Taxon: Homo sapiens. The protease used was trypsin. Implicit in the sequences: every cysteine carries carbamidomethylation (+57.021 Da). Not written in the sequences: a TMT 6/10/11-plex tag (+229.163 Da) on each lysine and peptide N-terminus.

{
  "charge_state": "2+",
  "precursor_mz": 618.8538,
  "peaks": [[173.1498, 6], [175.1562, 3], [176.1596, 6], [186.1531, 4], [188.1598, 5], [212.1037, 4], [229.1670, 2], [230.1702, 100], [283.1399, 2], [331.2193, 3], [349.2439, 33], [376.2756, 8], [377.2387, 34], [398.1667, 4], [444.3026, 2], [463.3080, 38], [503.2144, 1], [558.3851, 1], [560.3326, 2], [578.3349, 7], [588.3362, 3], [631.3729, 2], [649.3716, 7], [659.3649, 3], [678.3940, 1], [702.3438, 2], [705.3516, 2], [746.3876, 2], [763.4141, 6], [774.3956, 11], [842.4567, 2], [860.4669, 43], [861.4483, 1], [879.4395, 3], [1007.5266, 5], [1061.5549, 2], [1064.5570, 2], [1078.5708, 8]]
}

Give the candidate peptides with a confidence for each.
FPNADSK
Estimated confidence: 99%
Lower-ranked matches: none found

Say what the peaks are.
  212.1037 int(PN)
  230.1702 whole tag
  283.1399 int(PNA)
  349.2439 a1
  376.2756 y1
  377.2387 b1
  398.1667 int(PNAD)
  463.3080 y2
  578.3349 y3
  588.3362 b3
  631.3729 a4
  649.3716 y4
  659.3649 b4
  746.3876 y5-17
  763.4141 y5
  774.3956 b5
  842.4567 y6-18
  860.4669 y6